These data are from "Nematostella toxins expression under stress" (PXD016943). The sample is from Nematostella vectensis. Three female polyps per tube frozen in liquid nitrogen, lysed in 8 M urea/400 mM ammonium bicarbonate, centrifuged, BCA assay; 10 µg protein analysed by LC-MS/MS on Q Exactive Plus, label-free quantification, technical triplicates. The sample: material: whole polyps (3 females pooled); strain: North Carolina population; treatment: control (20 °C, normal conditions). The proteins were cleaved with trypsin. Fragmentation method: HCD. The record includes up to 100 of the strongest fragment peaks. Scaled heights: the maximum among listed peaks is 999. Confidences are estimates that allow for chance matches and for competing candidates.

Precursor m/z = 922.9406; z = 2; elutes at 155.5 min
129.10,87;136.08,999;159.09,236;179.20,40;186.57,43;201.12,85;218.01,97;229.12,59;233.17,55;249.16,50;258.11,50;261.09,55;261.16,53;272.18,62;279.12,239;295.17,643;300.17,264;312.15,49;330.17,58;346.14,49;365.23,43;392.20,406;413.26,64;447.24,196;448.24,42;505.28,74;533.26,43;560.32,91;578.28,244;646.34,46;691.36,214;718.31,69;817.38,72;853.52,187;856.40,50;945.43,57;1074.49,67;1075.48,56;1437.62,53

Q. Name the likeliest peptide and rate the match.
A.
* SLMEQEVQEFDTIYL [0.98]

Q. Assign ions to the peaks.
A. [(136.08, "Imm-Y"), (201.12, "b2"), (295.17, "y2"), (312.15, "int. DTI-H2O"), (330.17, "int. DTI"), (718.31, "b6"), (817.38, "b7"), (945.43, "b8"), (1074.49, "b9"), (1437.62, "b12")]